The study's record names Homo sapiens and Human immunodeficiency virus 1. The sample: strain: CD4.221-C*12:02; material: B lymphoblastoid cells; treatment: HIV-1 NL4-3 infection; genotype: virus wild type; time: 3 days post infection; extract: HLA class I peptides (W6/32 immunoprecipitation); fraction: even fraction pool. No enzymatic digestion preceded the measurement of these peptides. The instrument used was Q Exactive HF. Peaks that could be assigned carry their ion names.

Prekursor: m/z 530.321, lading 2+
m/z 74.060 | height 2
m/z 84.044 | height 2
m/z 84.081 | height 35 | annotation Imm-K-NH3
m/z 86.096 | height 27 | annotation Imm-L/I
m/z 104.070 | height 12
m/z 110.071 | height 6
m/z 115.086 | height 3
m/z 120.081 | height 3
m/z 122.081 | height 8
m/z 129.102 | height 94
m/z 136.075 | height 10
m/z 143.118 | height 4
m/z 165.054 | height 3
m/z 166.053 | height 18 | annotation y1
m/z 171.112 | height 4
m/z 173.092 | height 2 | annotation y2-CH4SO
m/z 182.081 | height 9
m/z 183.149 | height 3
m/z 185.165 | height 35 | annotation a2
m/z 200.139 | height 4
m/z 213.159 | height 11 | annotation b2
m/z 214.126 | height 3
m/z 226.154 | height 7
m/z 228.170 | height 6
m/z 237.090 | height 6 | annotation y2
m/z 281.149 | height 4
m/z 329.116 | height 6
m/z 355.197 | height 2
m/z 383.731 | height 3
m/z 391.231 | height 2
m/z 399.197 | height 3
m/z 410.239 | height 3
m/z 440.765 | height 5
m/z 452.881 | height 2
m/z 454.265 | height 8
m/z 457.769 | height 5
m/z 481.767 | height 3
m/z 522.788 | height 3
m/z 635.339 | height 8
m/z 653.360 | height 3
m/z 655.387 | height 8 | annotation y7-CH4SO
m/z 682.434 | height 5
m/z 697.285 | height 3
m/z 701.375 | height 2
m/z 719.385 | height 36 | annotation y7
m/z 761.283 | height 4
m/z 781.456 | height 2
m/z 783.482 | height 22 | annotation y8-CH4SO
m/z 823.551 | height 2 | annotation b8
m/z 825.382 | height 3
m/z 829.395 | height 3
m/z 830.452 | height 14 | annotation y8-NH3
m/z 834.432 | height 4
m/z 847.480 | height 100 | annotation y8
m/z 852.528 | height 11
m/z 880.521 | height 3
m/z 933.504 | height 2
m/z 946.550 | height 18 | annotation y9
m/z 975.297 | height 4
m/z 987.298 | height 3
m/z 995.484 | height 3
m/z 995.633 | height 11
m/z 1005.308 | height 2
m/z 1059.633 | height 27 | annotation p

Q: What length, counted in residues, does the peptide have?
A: Residues: 10.

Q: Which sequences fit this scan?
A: IVKGGRIVAM[+15.9949]
Confidence in the match: 99%

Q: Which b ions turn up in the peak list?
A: b2 and b8.

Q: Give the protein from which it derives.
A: Dihydropyrimidine dehydrogenase [NADP(+)] (DPYD, Q12882, Homo sapiens), residues 397 to 406.